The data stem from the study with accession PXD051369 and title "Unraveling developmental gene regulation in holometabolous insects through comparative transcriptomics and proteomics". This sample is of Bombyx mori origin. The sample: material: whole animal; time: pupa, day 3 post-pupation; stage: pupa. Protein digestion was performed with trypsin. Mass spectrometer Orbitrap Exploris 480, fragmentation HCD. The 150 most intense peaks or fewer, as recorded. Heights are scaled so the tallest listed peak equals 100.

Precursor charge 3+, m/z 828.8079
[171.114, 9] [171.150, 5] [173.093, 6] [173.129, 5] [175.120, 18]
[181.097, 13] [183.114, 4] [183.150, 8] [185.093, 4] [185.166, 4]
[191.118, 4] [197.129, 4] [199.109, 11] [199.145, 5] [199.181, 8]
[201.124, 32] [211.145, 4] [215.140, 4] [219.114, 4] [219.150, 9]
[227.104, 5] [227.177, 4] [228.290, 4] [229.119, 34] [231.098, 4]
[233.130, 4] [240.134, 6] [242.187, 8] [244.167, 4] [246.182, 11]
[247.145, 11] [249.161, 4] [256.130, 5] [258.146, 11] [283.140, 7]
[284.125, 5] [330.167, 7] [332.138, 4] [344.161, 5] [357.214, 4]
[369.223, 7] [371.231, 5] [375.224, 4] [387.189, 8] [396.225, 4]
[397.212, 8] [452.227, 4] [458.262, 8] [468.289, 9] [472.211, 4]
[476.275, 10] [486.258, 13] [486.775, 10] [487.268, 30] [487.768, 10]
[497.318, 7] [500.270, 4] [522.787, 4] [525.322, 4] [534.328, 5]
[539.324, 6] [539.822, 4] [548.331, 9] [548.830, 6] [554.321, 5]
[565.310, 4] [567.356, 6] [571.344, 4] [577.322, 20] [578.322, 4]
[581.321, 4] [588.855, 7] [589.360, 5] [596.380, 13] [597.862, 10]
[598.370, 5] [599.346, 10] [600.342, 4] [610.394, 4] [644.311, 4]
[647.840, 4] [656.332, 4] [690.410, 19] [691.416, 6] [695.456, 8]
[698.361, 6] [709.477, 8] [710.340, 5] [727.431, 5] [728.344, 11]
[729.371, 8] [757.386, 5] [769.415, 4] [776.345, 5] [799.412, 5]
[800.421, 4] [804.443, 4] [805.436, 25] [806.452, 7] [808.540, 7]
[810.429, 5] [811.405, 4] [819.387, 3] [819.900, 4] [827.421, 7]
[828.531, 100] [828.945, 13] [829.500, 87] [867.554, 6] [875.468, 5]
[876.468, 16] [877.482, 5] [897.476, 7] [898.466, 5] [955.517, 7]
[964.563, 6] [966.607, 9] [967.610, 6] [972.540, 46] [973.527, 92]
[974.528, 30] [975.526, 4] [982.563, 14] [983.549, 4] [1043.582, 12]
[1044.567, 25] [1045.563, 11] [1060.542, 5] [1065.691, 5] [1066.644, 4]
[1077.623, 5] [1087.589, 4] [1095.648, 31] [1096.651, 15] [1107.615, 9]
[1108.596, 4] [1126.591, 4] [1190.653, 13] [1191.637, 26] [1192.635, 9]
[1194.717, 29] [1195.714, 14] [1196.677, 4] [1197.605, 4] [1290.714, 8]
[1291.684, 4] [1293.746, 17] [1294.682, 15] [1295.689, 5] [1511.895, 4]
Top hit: VETGVLKPGTIVVFAPAN(+0.98)ITTEVK - confident
Modifications: deamidation on N18 | Precursor mass error: +5.3 ppm | Share of listed intensity explained: 50% | Measured neutral mass: 2483.402 Da
Ion assignments: 246.182 = y2 | 375.224 = y3 | 476.275 = y4 | 577.322 = y5 | 690.410 = y6 | 805.436 = y7 | 876.468 = y8 | 973.527 = y9 | 487.268 = y9 2+ | 1044.567 = y10 | 522.787 = y10 2+ | 1191.637 = y11 | 1290.714 = y12 | 229.119 = b2 | 330.167 = b3 | 387.189 = b4 | 486.258 = b5 | 599.346 = b6 | 727.431 = b7 | 982.563 = b10 | 1095.648 = b11 | 548.331 = b11 2+ | 1194.717 = b12 | 597.862 = b12 2+ | 1511.895 = b15 | 357.214 = y3-H2O | 458.262 = y4-H2O | 955.517 = y9-H2O | 964.563 = b10-H2O | 1077.623 = b11-H2O | 539.324 = b11-H2O 2+ | 588.855 = b12-H2O 2+ | 201.124 = a2 | 171.150 = int. VV-CO | 191.118 = int. FA-CO | 197.129 = int. TI-H2O | 199.145 = int. VV | 215.140 = int. TI | 219.114 = int. FA | 219.150 = int. VF-CO | 231.098 = int. ET | 240.134 = int. APA | 242.187 = int. LK | 247.145 = int. VF | 256.130 = int. PGT | 258.146 = int. TGV | 284.125 = int. PAN(+0.98) | 371.231 = int. TGVL | 397.212 = int. PAN(+0.98)I | 567.356 = int. PGTIVV | 487.768 = y9 2+ isotope | 539.822 = b11-H2O 2+ isotope | 548.830 = b11 2+ isotope | 578.322 = y5 isotope | 589.360 = b12-H2O 2+ isotope | 598.370 = b12 2+ isotope | 691.416 = y6 isotope | 974.528 = y9 isotope | 975.526 = y9 2nd isotope | 1045.563 = y10 isotope | 1096.651 = b11 isotope | 1192.635 = y11 isotope | 1195.714 = b12 isotope